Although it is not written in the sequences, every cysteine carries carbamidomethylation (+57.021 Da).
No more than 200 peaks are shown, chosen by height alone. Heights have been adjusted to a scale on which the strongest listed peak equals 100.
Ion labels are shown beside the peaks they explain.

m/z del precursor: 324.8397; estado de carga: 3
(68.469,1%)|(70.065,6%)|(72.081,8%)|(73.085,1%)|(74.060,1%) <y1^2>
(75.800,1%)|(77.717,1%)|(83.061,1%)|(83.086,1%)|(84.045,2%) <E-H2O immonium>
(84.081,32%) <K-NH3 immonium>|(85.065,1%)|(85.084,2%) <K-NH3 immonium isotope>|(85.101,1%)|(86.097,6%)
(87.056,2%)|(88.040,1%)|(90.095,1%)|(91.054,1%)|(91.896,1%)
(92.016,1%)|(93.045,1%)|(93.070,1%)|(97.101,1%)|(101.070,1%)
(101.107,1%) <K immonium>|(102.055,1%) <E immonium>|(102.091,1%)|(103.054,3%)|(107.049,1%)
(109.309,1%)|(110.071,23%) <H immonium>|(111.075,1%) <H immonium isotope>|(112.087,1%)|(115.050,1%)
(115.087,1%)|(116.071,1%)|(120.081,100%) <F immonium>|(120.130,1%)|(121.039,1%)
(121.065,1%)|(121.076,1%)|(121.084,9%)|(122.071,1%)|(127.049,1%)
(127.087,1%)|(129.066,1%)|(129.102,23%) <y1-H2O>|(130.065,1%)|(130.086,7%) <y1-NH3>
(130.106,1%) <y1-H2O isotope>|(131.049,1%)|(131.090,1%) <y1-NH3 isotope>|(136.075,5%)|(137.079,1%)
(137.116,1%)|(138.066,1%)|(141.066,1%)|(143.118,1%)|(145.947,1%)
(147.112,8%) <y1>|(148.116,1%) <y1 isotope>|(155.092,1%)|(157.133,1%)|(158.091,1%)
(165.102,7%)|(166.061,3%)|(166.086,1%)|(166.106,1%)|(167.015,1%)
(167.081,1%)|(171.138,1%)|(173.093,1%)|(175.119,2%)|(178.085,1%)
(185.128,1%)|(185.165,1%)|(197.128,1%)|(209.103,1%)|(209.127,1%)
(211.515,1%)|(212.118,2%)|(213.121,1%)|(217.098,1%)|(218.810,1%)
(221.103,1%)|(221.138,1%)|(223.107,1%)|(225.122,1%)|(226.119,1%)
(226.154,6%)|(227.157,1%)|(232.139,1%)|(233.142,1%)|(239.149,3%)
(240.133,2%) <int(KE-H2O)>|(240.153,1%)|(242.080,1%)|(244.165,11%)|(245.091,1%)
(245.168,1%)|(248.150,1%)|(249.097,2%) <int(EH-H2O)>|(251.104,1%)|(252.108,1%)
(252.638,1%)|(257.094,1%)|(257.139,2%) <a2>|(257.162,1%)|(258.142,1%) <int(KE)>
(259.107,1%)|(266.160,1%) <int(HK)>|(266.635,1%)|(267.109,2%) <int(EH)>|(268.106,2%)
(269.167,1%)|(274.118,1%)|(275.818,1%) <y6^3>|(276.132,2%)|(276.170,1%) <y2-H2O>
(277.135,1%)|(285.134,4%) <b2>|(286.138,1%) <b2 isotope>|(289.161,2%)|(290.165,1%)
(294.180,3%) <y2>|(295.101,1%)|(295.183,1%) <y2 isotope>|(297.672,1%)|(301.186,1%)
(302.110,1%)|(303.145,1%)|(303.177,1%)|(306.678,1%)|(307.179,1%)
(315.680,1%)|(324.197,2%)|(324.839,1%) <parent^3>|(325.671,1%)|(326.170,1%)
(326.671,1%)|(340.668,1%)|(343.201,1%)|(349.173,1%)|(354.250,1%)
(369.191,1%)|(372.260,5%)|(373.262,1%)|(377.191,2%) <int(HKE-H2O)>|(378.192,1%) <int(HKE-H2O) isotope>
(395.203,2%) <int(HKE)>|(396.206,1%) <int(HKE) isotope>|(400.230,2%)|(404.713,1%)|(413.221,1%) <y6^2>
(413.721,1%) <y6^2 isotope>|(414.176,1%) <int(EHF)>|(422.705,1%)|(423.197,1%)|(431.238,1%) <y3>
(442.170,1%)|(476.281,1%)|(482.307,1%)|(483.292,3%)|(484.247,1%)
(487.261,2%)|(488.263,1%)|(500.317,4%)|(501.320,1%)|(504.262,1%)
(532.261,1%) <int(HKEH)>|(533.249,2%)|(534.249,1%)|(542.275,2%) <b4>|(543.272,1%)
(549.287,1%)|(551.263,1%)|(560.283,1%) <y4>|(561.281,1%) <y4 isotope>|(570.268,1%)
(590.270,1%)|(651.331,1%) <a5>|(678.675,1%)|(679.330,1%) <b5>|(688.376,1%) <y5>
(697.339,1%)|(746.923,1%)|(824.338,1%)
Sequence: FHKEHFK
Posterior probability: 0.99
Modified residues: none
Chemical formula: C47H65N13O10
Calculated mass: 971.4977 Da
Error: -0.5 ppm
Bonds covered: 6 of 6
Protein's organism: Homo sapiens
Order not fixed by the main ion series: none

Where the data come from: The sample comes from Homo sapiens. Recorded for this sample: material: cultured cells; fraction: HILIC fraction 12. Digestion: trypsin. Fragmentation by HCD.